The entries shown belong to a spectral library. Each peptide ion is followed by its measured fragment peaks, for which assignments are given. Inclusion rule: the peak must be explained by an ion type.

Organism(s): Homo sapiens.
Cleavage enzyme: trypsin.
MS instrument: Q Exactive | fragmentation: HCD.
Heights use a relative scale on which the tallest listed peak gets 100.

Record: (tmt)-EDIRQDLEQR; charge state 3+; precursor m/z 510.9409
158.092 = 7 (y_1-17)
175.119 = 26 (y_1)
230.170 = 52 (cleaved tag)
286.151 = 9 (y_2-17)
303.177 = 36 (y_2)
331.218 = 6 (a_1)
359.213 = 15 (b_1)
474.240 = 100 (b_2)
493.759 = 33 (b_6^2)
513.278 = 22 (internal DIRQ)
529.291 = 61 (y_8^2)
545.305 = 21 (y_4)
587.323 = 7 (b_3)
660.330 = 10 (y_5)
771.365 = 7 (y_6-17)
788.389 = 11 (y_6)
Match confidence: almost certain

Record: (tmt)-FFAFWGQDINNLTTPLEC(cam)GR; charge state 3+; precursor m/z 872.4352
120.081 = 10 (immonium F)
159.092 = 37 (immonium W)
175.119 = 11 (y_1)
186.087 = 10 (internal GQ)
229.093 = 9 (internal NN)
230.170 = 30 (cleaved tag)
232.140 = 8 (y_2)
301.115 = 15 (internal GQD)
340.187 = 11 (internal PLE)
349.244 = 9 (a_1)
377.239 = 25 (b_1)
392.171 = 25 (y_3)
487.194 = 9 (internal WGQD)
496.314 = 9 (a_2)
521.215 = 9 (y_4)
524.308 = 36 (b_2)
567.350 = 8 (a_3)
595.345 = 76 (b_3)
714.325 = 10 (y_6-17)
714.418 = 23 (a_4)
731.351 = 64 (y_6)
742.413 = 100 (b_4)
832.398 = 23 (y_7)
900.498 = 15 (a_5)
928.493 = 30 (b_5)
933.447 = 50 (y_8)
985.513 = 18 (b_6)
1046.532 = 14 (y_9)
1113.564 = 7 (b_7)
1160.573 = 12 (y_10)
1228.601 = 35 (b_8)
1274.616 = 15 (y_11)
Match confidence: almost certain

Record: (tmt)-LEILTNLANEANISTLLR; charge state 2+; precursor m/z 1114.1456
175.119 = 19 (y_1)
230.170 = 100 (cleaved tag)
315.260 = 22 (a_1)
343.254 = 36 (b_1)
444.302 = 19 (a_2)
472.297 = 100 (b_2)
557.386 = 16 (a_3)
585.381 = 51 (b_3)
698.469 = 35 (b_4)
799.519 = 15 (b_5)
887.533 = 20 (y_8)
913.557 = 23 (b_6)
1026.640 = 14 (b_7)
1097.677 = 15 (b_8)
1105.634 = 15 (precursor-17^2)
1130.620 = 12 (y_10)
1201.653 = 28 (y_11)
1314.734 = 13 (y_12)
1428.781 = 14 (y_13)
1529.828 = 35 (y_14)
1642.917 = 24 (y_15)
1755.991 = 15 (y_16)
1885.042 = 18 (y_17)
Match confidence: almost certain

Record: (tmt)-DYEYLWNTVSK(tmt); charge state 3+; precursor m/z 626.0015
136.076 = 20 (immonium Y)
159.092 = 71 (immonium W)
198.088 = 5 (internal NT-18)
216.097 = 5 (internal NT)
230.170 = 50 (cleaved tag)
345.197 = 14 (b_1)
376.276 = 34 (y_1)
463.308 = 100 (y_2)
480.265 = 5 (a_2)
508.260 = 11 (b_2)
562.376 = 31 (y_3)
609.308 = 15 (a_3)
637.303 = 74 (b_3)
663.424 = 15 (y_4)
759.457 = 5 (y_5-18)
760.443 = 6 (y_5-17)
772.371 = 22 (a_4)
777.465 = 12 (y_5)
800.366 = 80 (b_4)
885.457 = 14 (a_5)
913.449 = 50 (b_5)
Match confidence: almost certain